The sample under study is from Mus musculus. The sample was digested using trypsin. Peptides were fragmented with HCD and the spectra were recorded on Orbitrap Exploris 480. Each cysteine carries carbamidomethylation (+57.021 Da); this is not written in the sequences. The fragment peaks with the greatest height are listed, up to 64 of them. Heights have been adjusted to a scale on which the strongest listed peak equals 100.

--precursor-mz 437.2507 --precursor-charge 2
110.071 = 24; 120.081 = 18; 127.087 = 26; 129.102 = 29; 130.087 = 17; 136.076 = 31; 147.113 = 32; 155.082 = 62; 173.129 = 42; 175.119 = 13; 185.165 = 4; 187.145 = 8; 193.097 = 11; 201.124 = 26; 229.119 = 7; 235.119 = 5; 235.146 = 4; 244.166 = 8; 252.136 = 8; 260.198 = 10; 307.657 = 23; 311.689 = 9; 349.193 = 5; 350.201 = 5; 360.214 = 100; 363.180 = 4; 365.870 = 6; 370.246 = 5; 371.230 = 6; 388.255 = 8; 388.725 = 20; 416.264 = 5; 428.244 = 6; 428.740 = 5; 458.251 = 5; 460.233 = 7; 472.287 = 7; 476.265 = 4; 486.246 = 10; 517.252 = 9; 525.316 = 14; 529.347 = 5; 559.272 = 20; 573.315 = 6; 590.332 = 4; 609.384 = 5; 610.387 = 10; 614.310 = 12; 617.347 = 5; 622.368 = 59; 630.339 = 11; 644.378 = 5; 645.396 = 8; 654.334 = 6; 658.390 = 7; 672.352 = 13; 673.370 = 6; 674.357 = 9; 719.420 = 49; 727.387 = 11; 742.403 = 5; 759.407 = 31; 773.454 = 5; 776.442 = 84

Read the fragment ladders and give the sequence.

The precursor ion (m/z 437.2507, charge 2+) has a neutral mass of 872.487 Da.

y-ion series, C-terminus onward, starting at 19.018 (water plus a proton):
y1 147.113: +128.095 = K
y2 260.198: +113.085 = L/I
y3 388.255: +128.057 = Q
y4 525.316: +137.061 = H
y5 622.368: +97.052 = P
y6 719.420: +97.052 = P
y7 776.442: +57.022 = G
Interval from the last y ion to the full peptide (MH+): 97.05 = P

b series, N-terminal end first, starting from the mass of a proton (1.007):
b2 155.082: +154.075 = tentatively G + P, order unknown
b3 252.136: +97.054 = P
b5 486.246: +234.110 = tentatively A + Y, or F + S, or H + P, order unknown
b6 614.310: +128.064 = Q
b7 727.387: +113.077 = L/I
From: last b ion; to: whole peptide (MH+ - H2O); difference: 128.10 = K

Match = PGPPHQLK, mass (calc.) = 872.487 Da. The masses do not tell L from I, so that choice is not read from the ladders.

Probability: 99%
Assignments:
* 360.21 = y6 2+
* 776.44 = y7
* 155.08 = b2
* 622.37 = y5
* 719.42 = y6
* 147.11 = y1
* 129.10 = y1-H2O
* 127.09 = a2
* 110.07 = H immonium
* 307.66 = b6 2+
* 388.73 = y7 2+
* 130.09 = y1-NH3
* 525.32 = y4
* 614.31 = b6
* 727.39 = b7
* 486.25 = b5
* 260.20 = y2
* 311.69 = y5 2+
* 388.26 = y3
* 252.14 = b3
* 460.23 = int PPHQ
* 371.23 = y3-NH3
* 573.32 = int PPHQL
* 428.24 = prec-H2O 2+
* 428.74 = prec-NH3 2+
* 235.12 = int PH
* 458.25 = a5
* 370.25 = y3-H2O
* 476.27 = int PHQL
* 363.18 = int PHQ